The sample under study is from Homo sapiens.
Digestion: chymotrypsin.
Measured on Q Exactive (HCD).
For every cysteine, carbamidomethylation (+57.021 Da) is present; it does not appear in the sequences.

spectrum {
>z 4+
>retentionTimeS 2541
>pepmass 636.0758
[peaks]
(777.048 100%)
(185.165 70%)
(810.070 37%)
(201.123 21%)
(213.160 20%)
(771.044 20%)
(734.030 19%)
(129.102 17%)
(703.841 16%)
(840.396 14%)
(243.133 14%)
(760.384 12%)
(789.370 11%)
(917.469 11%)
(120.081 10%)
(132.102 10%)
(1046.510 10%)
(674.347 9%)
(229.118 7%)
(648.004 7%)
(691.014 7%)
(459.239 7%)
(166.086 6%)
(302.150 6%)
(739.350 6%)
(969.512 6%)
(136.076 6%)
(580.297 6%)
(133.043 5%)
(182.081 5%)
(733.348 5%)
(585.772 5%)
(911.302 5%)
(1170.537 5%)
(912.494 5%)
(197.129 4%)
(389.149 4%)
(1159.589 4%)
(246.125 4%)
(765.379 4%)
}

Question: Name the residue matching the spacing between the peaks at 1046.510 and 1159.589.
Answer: Observed 113.079, residue mass 113.084, matched to leucine or isoleucine (L/I).

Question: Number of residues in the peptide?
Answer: A total of 20 residues.

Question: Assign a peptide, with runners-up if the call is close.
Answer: LVEEEQRQLQELEKDEREQL (0.99)

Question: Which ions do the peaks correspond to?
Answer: {"y1": 132.102, "a2": 185.165, "int. VE-CO": 201.123, "b2": 213.160, "int. VE": 229.118, "y2-NH3": 243.133, "y7^2": 459.239, "y9^2": 580.297, "y15^3": 648.004, "y5": 674.347, "y16^3": 691.014, "y17^3": 734.030, "y18^3": 777.048, "y6": 789.370, "y19^3": 810.070, "y7": 917.469, "y8": 1046.510, "y9": 1159.589}

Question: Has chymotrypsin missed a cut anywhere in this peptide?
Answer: The number of missed sites is 3: after L1, L9 and L12.

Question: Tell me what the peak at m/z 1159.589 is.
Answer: m/z 1159.589 is labelled y9, which refers to the last 9 residues (LEKDEREQL), charge 1+.

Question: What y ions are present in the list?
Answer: y1, y5, y6, y7, y8, y9, y15, y16, y17, y18 and y19.

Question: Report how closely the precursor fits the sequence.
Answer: Against the calculated m/z of 636.0752, the error is +0.9 ppm.